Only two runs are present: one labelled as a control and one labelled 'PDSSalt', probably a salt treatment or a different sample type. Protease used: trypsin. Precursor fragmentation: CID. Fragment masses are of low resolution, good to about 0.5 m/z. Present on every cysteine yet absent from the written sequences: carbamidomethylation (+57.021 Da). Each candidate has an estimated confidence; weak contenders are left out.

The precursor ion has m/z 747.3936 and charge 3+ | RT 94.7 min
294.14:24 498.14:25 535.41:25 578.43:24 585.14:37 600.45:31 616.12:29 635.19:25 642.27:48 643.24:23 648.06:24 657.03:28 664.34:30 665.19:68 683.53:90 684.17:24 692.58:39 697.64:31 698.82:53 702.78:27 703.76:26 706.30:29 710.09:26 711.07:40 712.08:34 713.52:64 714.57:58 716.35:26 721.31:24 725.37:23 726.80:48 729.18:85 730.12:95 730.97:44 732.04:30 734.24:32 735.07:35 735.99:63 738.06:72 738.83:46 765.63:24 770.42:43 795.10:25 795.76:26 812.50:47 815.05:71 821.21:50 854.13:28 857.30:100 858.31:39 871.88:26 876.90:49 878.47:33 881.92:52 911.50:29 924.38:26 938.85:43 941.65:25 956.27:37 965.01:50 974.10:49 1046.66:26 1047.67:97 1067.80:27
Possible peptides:
- VNVSELAVEELTVSEYLAFK | 90%
Modifications: none
Formula: C102H162N22O34
Share of listed intensity explained: 29%
Cleavages seen: 10 of 19
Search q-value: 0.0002
Residues the ladder does not order: V1-L6, E10-V13, E15-Y16
Labelled peaks: 294.14 = y2, 642.27 = b6, 643.24 = b6 iso1, 692.58 = b13²⁺, 713.52 = b7, 735.99 = b14²⁺, 770.42 = y6, 812.50 = b8, 857.30 = y7, 858.31 = y7 iso1, 881.92 = b16²⁺, 938.85 = b17²⁺, 941.65 = b9, 974.10 = b18²⁺, 1047.67 = b19²⁺